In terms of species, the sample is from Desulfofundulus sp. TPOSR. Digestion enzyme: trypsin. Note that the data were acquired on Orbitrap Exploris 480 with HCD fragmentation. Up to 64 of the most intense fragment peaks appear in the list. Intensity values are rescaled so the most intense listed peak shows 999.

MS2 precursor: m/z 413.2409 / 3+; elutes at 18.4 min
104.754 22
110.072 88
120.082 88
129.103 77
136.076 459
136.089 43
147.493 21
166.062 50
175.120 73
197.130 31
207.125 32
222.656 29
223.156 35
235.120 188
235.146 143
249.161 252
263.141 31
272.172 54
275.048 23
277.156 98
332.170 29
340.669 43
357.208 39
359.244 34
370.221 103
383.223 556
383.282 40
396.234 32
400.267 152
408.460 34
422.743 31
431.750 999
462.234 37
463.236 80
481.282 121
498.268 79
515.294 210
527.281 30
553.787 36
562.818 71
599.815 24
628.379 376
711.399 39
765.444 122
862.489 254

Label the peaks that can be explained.
175.120 = y1 +R | 272.172 = y2 +P | 400.267 = y3 +K | 515.294 = y4 +D | 628.379 = y5 +I | 765.444 = y6 +H | 383.223 = y6^2+ | 862.489 = y7 +P | 431.750 = y7^2+ | 481.282 = y8^2+ +V | 562.818 = y9^2+ +Y | 277.156 = b2 +LY | 498.268 = y4-NH3 | 422.743 = y7-H2O^2+ | 249.161 = a2 | 197.130 = internal VP | 207.125 = internal PH-CO | 235.120 = internal PH | 235.146 = internal YV-CO | 263.141 = internal YV | 110.072 = imm H | 136.076 = imm Y

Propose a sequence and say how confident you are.
LYVPHIDKPR 0.99

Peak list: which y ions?
y1, y2, y3, y4, y5, y6, y7, y8 and y9.

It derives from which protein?
D-3-phosphoglycerate dehydrogenase (GFC01_12310, A0A6N7ISH2, Desulfofundulus thermobenzoicus), residues 456 to 465; it is shared, with other genes numbering 1.

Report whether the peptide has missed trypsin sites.
No.

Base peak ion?
m/z 431.750, ion y7^2+, the last 7 residues (PHIDKPR), charge 2+.